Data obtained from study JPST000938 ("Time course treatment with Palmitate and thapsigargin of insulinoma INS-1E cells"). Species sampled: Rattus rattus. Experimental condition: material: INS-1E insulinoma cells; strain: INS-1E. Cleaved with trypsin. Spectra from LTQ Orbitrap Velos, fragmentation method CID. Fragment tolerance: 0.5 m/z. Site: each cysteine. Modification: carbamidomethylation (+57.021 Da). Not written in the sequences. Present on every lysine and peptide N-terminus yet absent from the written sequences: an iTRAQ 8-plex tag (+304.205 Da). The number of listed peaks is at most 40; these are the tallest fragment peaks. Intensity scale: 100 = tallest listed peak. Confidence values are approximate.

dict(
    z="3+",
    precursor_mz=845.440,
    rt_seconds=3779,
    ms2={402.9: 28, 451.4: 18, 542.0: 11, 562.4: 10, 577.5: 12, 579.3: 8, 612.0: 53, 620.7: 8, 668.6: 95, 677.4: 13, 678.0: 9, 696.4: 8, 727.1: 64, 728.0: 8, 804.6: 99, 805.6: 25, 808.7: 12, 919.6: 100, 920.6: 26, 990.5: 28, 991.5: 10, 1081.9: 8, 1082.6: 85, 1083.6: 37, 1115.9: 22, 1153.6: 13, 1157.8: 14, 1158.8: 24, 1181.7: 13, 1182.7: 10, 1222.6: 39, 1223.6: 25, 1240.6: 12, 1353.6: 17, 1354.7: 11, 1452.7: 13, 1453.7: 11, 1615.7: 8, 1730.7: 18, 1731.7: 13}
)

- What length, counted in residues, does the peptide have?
  The peptide has 15 residues.

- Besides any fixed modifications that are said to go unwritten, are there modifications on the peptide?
  No, there is none to report.

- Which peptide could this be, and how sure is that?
  EDFFFYSLVYDPQQK
Chance of being right: 99%

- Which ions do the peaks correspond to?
  919.6 y_5; 804.6 y_4; 668.6 b_8-H2O++ or a_3; 1082.6 y_6; 727.1 b_9++; 612.0 b_7-H2O++; 1222.6 b_7-H2O; 1083.6 y_6 13C; 990.5 b_5; 402.9 y_4++; 920.6 y_5 13C; 805.6 y_4 13C; 1223.6 b_7-H2O 13C; 1730.7 b_11; 451.4 y_1; 1353.6 b_8; 1731.7 b_11 13C; 1181.7 y_7; 1452.7 b_9; 677.4 b_8++; 1153.6 b_6; 577.5 b_6++; 808.7 b_10++; 1240.6 b_7; 1354.7 b_8 13C; 542.0 y_6++; 1453.7 b_9 13C; 1182.7 y_7 13C; 562.4 y_2-NH3; 991.5 b_5 13C; 1615.7 b_10; 696.4 b_3; 620.7 b_7++; 579.3 y_2

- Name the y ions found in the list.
  y1, y2, y4, y5, y6 and y7.